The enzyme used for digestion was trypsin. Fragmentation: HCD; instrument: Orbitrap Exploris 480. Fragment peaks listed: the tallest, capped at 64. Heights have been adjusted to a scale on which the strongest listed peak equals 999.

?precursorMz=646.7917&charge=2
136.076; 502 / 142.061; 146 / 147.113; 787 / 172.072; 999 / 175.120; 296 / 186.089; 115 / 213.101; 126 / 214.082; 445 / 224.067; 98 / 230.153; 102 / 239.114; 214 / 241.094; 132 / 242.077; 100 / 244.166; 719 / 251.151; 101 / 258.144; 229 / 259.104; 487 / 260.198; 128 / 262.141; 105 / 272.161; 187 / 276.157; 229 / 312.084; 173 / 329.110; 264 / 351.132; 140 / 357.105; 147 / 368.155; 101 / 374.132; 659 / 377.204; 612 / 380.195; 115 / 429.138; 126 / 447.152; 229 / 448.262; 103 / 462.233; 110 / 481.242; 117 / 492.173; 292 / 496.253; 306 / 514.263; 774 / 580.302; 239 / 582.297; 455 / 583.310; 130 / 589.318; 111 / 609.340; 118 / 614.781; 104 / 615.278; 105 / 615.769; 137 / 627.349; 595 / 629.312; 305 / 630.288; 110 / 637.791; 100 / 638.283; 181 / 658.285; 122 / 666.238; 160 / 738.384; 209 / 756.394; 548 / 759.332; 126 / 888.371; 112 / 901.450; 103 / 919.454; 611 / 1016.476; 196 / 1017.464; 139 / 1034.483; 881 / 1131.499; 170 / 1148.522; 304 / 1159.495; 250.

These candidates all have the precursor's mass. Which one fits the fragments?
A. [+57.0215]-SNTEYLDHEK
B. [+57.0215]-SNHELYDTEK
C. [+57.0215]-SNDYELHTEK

Candidate C, [+57.0215]-SNDYELHTEK. Ion types: b and y; matched: 5 for A, 7 for B and 12 for C.

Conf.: good
Fragment ions: 136.08 -> Y immonium, 147.11 -> y1, 239.11 -> int HT, 241.09 -> b2-H2O, 242.08 -> b2-NH3, 251.15 -> int LH, 258.14 -> y2-H2O, 259.10 -> b2, 276.16 -> y2, 357.11 -> b3-NH3, 368.16 -> int HTE, 374.13 -> b3, 377.20 -> y3, 380.20 -> int ELH, 481.24 -> int ELHT, 496.25 -> y4-H2O, 514.26 -> y4, 609.34 -> y5-H2O, 627.35 -> y5, 637.79 -> precursor-H2O++, 638.28 -> precursor-NH3++, 666.24 -> b5, 738.38 -> y6-H2O, 756.39 -> y6, 901.45 -> y7-H2O, 919.45 -> y7, 1016.48 -> y8-H2O, 1017.46 -> y8-NH3, 1034.48 -> y8, 1131.50 -> y9-NH3, 1148.52 -> y9